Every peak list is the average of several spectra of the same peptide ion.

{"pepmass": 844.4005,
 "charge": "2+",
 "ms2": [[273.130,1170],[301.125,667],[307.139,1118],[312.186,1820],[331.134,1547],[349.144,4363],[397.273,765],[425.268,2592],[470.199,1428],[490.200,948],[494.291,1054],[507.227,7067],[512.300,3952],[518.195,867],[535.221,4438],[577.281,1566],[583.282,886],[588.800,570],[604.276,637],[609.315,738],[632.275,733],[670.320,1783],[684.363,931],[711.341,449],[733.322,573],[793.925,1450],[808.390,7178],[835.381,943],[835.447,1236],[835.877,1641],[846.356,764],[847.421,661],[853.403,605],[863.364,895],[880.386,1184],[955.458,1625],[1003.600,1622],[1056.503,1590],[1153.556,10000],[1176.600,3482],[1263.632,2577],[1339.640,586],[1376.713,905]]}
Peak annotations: 307.14: y_2 | 470.20: y_3 | 583.28: y_4 | 711.34: y_5 | 808.39: y_6 | 955.46: y_7 | 1056.50: y_8 | 1153.56: y_9 | 577.28: y_9^2 | 1339.64: y_10 | 670.32: y_10^2 | 349.14: b_3 | 535.22: b_4 | 632.28: b_5 | 733.32: b_6 | 880.39: b_7 | 331.13: b_3-18 | 518.20: b_4-17 | 863.36: b_7-17 | 507.23: a_4 | 604.28: a_5 | 835.38: prec-18^2 | 835.88: prec-17^2 | 273.13: NW-28 internal | 301.13: NW internal | 684.36: PTFPQL internal
Candidate: FSNWPTFPQLYC[Carbamidomethyl]K - high
PTMs: carbamidomethylation on C12 | Molecular formula: C81H110N18O20S | Matched intensity: 68%

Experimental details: Species: Zea mays. Fragmented by CID.